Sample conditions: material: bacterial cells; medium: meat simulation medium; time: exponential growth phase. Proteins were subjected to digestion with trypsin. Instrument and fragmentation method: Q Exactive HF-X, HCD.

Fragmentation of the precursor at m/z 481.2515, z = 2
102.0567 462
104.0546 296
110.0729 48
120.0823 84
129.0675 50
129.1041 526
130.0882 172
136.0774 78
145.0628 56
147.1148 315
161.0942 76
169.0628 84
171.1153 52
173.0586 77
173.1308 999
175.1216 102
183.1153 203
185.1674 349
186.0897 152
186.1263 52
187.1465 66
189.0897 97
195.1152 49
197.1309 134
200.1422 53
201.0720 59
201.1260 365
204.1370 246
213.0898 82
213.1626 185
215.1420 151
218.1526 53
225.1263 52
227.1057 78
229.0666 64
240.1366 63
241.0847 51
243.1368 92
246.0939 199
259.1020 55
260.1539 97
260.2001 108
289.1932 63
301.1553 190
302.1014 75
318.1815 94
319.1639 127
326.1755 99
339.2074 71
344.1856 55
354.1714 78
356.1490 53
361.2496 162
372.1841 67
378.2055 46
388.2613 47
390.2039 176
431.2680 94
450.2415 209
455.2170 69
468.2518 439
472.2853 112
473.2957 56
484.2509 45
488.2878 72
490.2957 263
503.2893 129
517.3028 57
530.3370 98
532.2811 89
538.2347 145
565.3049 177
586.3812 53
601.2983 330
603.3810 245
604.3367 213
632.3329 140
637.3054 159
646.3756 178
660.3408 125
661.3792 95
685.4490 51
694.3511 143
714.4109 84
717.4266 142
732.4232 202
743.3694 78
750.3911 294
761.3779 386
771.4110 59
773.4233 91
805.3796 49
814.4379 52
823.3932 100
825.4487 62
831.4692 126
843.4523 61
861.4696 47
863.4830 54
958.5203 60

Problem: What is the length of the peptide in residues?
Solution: Number of residues: 9.

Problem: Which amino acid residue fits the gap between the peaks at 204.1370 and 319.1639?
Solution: The interval measures 115.0269 and matches asparagine (N) with deamidation, residue mass 115.0269.

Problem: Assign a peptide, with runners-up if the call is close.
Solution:
#1 SLEEIAN(deam)GK (very likely, 95%)

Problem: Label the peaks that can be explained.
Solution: 102.06 is Imm-E, 129.10 is y1-H2O+, 130.09 is y1-NH3+, 147.11 is y1+, 173.13 is a2+, 183.12 is b2-H2O+, 186.13 is y2-H2O+, 201.13 is b2+, 204.14 is y2+, 301.16 is y3-H2O+, 319.16 is y3+, 372.18 is y7-H2O++, 390.20 is y4+, 503.29 is y5+, 632.33 is y6+, 743.37 is y7-H2O+, 761.38 is y7+

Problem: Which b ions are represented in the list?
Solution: b2.